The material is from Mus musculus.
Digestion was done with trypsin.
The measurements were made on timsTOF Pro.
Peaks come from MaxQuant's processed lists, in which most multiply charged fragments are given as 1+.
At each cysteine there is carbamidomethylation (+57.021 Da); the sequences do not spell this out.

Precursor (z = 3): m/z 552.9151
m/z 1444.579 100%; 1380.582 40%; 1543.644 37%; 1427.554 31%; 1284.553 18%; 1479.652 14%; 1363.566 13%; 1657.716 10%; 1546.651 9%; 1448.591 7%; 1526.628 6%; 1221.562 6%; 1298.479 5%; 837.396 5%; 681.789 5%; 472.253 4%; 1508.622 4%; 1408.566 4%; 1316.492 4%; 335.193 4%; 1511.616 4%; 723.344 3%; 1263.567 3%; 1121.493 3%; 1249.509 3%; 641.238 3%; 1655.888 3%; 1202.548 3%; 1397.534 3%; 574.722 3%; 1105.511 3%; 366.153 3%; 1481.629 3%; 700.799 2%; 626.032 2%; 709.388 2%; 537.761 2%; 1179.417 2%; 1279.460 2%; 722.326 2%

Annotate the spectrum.
* 335.193 = y3
* 472.253 = y4
* 723.344 = y6
* 837.396 = y7
* 1121.493 = y9
* 1284.553 = y10
* 1444.579 = y11
* 1543.644 = y12
* 1380.582 = y11-CH4SO
* 1427.554 = y11-NH3
* 1479.652 = y12-CH4SO
* 1526.628 = y12-NH3
* 366.153 = NHN internal

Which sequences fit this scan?
LVCYM(+15.99)HNHNHSTK
How sure: high, 99%

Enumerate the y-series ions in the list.
y3, y4, y6, y7, y9, y10, y11 and y12.

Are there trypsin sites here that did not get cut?
No site was missed.

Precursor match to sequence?
Computed m/z 552.9172, giving -3.7 ppm error.